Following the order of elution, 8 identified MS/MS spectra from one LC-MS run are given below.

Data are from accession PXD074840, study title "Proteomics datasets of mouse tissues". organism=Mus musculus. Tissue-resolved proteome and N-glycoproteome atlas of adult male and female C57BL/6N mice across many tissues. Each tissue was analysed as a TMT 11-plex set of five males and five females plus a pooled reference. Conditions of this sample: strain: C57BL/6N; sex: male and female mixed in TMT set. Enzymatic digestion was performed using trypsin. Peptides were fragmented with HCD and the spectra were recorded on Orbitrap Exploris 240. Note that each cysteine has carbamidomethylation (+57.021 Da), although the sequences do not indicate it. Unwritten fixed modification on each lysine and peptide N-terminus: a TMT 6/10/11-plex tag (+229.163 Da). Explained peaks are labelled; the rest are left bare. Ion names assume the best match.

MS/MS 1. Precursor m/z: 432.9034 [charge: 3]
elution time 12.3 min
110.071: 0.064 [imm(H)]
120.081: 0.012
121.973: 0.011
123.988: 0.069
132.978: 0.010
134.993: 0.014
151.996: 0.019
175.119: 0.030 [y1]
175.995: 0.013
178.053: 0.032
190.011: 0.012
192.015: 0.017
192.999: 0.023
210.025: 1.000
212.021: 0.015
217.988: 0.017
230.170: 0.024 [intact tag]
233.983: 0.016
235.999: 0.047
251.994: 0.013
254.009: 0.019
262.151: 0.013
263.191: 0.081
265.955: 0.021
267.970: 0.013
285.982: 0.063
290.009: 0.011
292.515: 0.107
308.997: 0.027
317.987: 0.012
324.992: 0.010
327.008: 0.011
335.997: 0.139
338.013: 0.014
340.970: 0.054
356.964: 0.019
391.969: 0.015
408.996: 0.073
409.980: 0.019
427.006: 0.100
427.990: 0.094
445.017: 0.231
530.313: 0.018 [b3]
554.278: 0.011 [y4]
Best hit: VSNVNHNQR
Assignment confidence: 0.90
Cleavages seen: 3 of 8 | Order not shown by the fragments: V1-N3, V4-N5, H6-Q8

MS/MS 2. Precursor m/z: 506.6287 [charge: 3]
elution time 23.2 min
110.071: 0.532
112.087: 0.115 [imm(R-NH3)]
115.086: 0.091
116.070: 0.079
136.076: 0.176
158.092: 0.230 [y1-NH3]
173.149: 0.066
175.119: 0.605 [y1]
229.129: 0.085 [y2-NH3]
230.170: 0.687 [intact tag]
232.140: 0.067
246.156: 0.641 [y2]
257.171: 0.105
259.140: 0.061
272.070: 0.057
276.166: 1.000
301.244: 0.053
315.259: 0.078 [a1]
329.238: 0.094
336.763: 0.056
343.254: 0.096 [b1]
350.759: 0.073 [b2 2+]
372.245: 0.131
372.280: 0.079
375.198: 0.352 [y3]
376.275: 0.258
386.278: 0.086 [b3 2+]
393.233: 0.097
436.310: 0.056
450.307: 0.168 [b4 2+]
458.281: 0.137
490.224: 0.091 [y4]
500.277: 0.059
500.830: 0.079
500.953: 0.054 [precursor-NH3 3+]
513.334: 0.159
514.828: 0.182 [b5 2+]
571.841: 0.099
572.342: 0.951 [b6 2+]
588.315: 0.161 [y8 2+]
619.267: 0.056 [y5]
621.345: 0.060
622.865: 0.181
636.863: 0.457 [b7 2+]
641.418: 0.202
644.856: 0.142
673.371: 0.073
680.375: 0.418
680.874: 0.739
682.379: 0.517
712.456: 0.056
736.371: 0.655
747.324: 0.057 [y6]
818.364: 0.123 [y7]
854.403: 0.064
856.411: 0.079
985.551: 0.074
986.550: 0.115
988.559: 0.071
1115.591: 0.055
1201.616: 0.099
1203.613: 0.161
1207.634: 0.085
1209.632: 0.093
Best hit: IKAQEDEAR
Assignment confidence: 0.99
Cleavages seen: 8 of 8 | Order not shown by the fragments: none

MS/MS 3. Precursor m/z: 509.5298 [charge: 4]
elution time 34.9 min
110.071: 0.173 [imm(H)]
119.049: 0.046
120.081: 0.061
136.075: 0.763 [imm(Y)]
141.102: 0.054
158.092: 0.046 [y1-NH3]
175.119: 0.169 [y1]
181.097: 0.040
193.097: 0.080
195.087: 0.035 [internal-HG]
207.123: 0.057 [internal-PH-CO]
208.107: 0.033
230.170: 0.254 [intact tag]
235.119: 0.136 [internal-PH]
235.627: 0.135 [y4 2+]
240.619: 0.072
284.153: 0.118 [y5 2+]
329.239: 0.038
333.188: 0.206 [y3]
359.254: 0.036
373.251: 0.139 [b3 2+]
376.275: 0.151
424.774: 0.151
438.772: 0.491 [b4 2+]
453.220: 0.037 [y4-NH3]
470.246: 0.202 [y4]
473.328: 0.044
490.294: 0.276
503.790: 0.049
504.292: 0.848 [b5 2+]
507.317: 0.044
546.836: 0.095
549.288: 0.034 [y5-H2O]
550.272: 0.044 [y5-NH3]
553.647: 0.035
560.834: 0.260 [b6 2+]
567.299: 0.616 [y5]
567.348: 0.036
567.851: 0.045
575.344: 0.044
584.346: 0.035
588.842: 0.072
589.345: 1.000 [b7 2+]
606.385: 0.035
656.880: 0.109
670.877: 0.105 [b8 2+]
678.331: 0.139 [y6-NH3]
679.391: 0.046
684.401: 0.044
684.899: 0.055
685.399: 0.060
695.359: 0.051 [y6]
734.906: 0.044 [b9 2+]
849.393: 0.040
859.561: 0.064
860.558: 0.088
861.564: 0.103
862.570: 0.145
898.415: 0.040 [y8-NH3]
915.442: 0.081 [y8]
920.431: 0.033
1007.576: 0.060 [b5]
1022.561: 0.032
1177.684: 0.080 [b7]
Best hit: KGTMMIGYQPHGTR
Assignment confidence: 0.99
Cleavages seen: 10 of 13 | Order not shown by the fragments: K1-T3, G12-T13

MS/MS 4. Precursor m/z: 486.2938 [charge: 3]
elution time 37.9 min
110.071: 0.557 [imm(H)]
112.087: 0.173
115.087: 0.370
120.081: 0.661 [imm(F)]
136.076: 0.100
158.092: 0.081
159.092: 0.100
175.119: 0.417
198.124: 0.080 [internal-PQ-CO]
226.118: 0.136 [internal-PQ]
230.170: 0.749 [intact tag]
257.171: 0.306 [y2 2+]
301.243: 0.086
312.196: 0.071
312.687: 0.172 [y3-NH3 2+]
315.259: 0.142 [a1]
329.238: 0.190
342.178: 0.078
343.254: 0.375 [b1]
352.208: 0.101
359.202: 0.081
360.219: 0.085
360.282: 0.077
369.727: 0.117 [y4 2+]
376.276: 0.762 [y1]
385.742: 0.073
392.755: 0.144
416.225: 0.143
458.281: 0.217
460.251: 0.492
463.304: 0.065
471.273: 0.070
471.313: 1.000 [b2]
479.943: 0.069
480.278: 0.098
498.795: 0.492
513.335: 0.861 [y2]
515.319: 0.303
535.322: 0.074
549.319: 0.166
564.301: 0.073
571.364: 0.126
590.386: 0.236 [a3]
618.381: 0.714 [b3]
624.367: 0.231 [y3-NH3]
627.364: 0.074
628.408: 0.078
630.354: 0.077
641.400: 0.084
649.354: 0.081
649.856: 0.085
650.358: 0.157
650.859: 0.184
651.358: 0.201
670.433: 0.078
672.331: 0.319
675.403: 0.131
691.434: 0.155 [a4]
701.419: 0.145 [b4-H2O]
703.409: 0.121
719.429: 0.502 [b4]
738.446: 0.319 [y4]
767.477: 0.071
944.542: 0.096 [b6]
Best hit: LQFTPQHK
Assignment confidence: 0.99
Cleavages seen: 6 of 7 | Order not shown by the fragments: P5-Q6

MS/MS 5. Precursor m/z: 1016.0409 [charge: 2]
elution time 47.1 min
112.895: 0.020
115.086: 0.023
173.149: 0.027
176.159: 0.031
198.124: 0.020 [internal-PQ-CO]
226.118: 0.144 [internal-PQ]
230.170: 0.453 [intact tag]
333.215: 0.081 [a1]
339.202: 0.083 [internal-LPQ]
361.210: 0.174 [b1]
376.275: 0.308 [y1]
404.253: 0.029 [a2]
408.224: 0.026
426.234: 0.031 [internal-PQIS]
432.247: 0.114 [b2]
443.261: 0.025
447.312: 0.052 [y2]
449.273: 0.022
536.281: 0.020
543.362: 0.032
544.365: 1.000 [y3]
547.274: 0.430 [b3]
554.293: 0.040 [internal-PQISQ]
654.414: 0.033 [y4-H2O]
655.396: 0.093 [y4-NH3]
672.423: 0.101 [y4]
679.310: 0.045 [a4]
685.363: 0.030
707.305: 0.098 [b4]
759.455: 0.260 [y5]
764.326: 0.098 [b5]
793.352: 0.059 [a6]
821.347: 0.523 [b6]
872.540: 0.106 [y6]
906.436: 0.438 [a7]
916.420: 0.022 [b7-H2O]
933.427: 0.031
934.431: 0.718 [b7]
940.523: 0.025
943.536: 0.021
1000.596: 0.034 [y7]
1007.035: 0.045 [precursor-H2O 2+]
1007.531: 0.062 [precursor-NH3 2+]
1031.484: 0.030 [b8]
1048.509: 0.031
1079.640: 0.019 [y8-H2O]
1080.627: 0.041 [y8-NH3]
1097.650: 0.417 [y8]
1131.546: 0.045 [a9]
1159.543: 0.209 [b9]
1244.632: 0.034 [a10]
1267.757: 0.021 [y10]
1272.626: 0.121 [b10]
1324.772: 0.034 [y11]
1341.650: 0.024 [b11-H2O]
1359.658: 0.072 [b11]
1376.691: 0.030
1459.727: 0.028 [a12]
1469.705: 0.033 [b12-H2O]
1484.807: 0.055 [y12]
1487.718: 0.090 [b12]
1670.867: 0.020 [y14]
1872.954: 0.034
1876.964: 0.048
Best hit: MADCGGLPQISQPAK
Assignment confidence: 0.99
Cleavages seen: 14 of 14 | Order not shown by the fragments: none

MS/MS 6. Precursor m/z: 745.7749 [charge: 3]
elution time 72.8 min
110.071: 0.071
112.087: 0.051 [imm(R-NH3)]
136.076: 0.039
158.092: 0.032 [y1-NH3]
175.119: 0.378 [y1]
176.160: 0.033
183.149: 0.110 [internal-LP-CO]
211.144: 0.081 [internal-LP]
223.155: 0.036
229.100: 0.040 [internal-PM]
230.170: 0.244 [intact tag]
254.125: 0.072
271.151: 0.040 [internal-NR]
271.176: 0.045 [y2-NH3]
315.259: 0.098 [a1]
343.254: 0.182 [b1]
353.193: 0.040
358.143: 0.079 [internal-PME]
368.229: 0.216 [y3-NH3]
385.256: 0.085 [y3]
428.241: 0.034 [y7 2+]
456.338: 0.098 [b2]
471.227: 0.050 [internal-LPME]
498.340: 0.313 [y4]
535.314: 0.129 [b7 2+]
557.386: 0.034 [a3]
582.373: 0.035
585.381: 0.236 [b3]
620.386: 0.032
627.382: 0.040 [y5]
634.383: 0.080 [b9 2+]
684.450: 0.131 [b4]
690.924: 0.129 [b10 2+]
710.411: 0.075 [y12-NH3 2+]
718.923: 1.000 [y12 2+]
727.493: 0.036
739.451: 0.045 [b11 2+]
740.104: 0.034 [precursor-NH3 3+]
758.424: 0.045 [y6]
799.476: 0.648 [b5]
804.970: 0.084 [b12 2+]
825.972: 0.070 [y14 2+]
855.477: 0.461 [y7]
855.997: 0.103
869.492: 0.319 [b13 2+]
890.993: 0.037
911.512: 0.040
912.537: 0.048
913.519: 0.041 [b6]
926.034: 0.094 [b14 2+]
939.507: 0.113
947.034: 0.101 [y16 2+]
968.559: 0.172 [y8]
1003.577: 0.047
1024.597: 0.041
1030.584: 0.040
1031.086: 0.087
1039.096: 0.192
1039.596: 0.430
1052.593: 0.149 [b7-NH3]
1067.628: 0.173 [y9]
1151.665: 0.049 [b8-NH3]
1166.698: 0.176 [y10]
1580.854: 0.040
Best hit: LLEVDNRVVLPMELPIR
Assignment confidence: 0.99
Cleavages seen: 15 of 16 | Order not shown by the fragments: P15-I16

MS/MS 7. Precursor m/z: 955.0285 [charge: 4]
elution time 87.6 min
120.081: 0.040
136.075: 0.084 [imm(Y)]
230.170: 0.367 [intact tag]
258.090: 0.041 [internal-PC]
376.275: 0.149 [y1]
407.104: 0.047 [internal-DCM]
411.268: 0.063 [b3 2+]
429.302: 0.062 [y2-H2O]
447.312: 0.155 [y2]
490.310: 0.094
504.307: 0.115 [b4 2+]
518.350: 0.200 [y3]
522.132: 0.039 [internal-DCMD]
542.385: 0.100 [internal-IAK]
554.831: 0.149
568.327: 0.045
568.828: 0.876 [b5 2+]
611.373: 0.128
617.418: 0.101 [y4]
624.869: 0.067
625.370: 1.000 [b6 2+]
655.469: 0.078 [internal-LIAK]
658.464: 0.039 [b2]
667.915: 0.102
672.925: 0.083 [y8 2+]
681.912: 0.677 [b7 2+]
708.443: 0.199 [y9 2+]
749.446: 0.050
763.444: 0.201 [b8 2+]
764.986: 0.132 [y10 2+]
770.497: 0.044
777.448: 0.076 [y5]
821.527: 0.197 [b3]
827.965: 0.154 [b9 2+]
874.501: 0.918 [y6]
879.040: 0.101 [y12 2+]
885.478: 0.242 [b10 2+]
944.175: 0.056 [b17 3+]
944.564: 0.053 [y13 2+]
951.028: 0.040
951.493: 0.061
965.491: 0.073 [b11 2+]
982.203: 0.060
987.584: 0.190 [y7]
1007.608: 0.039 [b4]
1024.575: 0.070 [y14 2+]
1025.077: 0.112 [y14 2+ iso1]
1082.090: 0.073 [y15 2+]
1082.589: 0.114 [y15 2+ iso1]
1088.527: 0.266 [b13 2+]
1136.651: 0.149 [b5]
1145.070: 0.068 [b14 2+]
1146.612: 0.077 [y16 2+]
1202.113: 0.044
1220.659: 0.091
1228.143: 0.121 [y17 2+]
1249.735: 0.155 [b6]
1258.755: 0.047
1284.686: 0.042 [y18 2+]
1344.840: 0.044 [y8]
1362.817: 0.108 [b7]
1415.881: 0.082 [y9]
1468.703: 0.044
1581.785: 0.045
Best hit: AKYWELIYEDCMDLIAKLPCVAAK
Assignment confidence: 0.99
Cleavages seen: 22 of 23 | Order not shown by the fragments: A1-K2

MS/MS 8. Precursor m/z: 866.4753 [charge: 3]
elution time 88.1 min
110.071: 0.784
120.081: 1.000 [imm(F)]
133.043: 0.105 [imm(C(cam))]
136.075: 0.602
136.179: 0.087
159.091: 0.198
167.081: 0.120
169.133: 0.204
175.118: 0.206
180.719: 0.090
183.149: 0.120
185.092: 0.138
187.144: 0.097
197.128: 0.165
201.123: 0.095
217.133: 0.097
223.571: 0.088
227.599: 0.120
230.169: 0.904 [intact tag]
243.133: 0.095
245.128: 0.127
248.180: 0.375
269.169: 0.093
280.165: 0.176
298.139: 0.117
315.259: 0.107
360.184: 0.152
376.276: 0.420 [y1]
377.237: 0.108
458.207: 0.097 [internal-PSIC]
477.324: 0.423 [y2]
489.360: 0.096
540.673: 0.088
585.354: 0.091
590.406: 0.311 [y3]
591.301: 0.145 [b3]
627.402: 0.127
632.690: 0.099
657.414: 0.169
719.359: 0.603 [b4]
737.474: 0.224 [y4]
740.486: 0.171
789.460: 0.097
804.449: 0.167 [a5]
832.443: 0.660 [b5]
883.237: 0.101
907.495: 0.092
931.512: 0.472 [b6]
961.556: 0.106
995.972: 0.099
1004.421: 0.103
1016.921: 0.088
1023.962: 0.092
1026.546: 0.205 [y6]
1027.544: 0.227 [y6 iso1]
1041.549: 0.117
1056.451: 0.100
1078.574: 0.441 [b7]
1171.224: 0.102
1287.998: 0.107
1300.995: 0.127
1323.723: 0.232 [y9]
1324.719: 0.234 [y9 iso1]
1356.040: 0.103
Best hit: TMEQIVFPVPSICEFLTK
Assignment confidence: 0.99
Cleavages seen: 11 of 17 | Order not shown by the fragments: T1-E3, P8-V9, P10-I12, C13-E14